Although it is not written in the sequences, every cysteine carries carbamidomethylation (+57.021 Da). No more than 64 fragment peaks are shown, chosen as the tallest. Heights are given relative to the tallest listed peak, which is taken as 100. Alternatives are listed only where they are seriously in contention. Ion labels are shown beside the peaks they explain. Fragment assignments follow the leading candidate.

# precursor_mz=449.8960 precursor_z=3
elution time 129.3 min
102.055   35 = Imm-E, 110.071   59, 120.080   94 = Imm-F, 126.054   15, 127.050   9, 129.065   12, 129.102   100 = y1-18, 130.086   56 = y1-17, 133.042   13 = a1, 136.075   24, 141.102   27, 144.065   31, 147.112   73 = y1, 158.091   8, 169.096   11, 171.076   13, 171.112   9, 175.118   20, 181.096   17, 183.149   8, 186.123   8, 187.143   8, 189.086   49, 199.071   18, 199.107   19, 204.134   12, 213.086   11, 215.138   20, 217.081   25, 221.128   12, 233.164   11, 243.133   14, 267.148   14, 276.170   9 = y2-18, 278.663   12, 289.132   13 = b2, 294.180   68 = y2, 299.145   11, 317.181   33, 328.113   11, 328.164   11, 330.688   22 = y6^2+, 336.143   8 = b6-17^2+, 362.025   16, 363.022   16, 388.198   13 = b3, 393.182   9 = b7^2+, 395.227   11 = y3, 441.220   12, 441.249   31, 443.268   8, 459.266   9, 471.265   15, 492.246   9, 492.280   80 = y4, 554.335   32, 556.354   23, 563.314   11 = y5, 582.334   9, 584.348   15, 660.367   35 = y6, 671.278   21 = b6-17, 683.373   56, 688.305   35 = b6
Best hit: CKVEGNPAPTFK [firm, 99%]
Modified residues: only the fixed ones; Theoretical neutral mass: 1346.6653 Da; Precursor error: +0.7 ppm; Share of listed intensity explained: 46%; Backbone bonds with an ion: 8 of 11; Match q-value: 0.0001; Species: Brugia malayi; Precursor neutral mass: 1346.666 Da

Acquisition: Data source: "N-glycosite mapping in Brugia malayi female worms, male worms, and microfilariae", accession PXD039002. The material is from Brugia malayi. Experimental condition: material: whole worms; time: adult male; treatment: PNGase F deglycosylation in 18O water; extract: total tryptic peptides (no enrichment). The protease used was trypsin. What were the spectra measured on? Q Exactive.